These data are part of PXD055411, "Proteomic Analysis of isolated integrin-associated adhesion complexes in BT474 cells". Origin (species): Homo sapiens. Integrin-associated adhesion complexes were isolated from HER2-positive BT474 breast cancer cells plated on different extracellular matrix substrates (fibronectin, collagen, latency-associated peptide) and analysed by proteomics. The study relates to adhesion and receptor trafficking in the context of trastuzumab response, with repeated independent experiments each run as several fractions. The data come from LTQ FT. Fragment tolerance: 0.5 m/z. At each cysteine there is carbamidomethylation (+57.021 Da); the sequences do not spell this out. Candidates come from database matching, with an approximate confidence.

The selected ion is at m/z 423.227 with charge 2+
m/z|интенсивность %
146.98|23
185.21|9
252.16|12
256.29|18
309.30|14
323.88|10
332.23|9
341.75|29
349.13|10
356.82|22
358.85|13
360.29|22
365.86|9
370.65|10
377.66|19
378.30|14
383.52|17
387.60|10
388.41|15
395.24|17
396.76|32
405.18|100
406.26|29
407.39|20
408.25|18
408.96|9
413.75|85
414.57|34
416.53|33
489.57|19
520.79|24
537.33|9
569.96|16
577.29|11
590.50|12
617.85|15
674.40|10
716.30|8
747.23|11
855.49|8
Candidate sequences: none found
Measured neutral mass: 844.439 Da